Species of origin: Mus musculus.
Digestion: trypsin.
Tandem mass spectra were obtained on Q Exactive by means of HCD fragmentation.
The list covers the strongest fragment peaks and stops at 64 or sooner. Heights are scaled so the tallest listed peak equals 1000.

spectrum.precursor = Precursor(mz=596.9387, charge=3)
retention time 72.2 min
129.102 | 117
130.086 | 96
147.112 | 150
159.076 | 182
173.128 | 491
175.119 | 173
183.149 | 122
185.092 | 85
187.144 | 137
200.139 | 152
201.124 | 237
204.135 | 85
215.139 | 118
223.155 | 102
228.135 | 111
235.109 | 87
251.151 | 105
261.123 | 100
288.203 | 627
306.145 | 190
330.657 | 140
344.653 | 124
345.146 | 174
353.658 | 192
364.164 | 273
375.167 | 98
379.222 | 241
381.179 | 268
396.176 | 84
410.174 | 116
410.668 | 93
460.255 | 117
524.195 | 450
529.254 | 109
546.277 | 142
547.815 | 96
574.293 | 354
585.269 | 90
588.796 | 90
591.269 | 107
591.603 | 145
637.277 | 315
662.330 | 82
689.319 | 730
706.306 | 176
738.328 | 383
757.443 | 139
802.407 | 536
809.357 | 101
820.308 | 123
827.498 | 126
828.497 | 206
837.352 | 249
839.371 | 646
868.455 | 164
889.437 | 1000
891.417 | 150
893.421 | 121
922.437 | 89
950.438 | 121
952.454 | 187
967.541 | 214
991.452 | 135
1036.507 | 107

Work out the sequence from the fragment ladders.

The precursor sits at m/z 596.9387 with charge 3+, so the neutral mass is 1787.794 Da.

Beginning at water plus a proton (19.018), read the y ions from the C-terminus:
y1 147.112: +128.094 = K
y2 204.135: +57.023 = G
y3 364.164: +160.029 = C(+57.02)
y4 524.195: +160.031 = C(+57.02)
y5 637.277: +113.082 = L/I
y6 738.328: +101.051 = T
y7 839.371: +101.043 = T
y8 952.454: +113.083 = L/I
Intact peptide (MH+) less the final y ion: 836.35 = a gap, left open

b series, read from the N-terminus, beginning at a proton (1.007):
b? 546.277: +545.270 = a gap, left open
b? 706.306: +160.029 = C(+57.02)
b? 837.352: +131.046 = M
b? 950.438: +113.086 = L/I

Partial sequence: [gap 545.270]C(+57.02)MLTTLC(+57.02)C(+57.02)GK. Read L as L or I.

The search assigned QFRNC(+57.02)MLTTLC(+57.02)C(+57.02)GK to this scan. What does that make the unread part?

545.270 = QFRN (calculated 545.271)
The peptide's calculated mass is 1787.794 Da.

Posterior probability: 0.99
Explained peaks: 129.102 y1-18 | 130.086 y1-17 | 147.112 y1 | 204.135 y2 | 344.653 b5-18^2 | 345.146 b5-17^2 | 353.658 b5^2 | 364.164 y3 | 375.167 internal TLC(+57.02) | 410.174 b6-18^2 | 410.668 b6-17^2 | 524.195 y4 | 529.254 b4-17 | 546.277 b4 | 591.269 parent-17^3 | 591.603 parent-17^3 M+1 | 637.277 y5 | 706.306 b5 | 738.328 y6 | 809.357 a6 | 837.352 b6 | 839.371 y7 | 922.437 a7 | 950.438 b7 | 952.454 y8
Another precursor seems to contribute: TGFSLDNGDLR (2+, m/z 597.79): 159.076 b2 | 175.119 y1 | 288.203 y2 | 306.145 b3 | 574.293 y5 | 689.319 y6 | 802.407 y7 | 889.437 y8 | 1036.507 y9